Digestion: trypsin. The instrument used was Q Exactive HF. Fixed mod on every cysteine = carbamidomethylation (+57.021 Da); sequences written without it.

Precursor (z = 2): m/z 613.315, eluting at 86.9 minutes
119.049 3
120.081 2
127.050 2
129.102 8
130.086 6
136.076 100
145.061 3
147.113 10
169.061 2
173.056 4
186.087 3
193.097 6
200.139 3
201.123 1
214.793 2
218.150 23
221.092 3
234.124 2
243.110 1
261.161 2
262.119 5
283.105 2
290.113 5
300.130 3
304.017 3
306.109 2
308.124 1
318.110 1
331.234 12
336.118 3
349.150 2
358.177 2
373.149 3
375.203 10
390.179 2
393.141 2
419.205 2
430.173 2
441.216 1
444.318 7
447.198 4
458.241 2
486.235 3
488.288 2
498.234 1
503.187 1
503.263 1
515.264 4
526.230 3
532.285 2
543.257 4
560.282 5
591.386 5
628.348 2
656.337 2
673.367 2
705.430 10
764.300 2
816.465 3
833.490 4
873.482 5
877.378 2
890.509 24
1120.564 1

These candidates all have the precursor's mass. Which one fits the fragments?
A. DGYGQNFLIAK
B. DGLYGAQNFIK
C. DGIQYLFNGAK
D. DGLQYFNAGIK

DGYGQNFLIAK, candidate A.

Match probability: 99%
Marked peaks: 136.076 (Imm-Y), 890.509 (y8), 218.150 (y2), 331.234 (y3), 375.203 (int. NFL), 705.430 (y6), 147.113 (y1), 129.102 (y1-H2O), 444.318 (y4), 130.086 (y1-NH3), 193.097 (int. GY-CO), 873.482 (y8-NH3), 591.386 (y5), 262.119 (int. NF), 447.198 (int. GQNF), 173.056 (b2), 833.490 (y7), 186.087 (int. GQ), 336.118 (b3), 200.139 (y2-H2O), 300.130 (int. GQN), 145.061 (a2), 816.465 (y7-NH3), 221.092 (int. GY), 390.179 (int. QNF), 120.081 (Imm-F), 234.124 (int. NF-CO), 393.141 (b4), 488.288 (int. NFLI), 261.161 (int. FL), 349.150 (int. YGQ), 877.378 (b8-H2O), 764.300 (b7-H2O), 318.110 (b3-H2O), 243.110 (int. QN), 201.123 (y2-NH3), 503.263 (int. QNFL), 503.187 (b5-H2O), 308.124 (a3)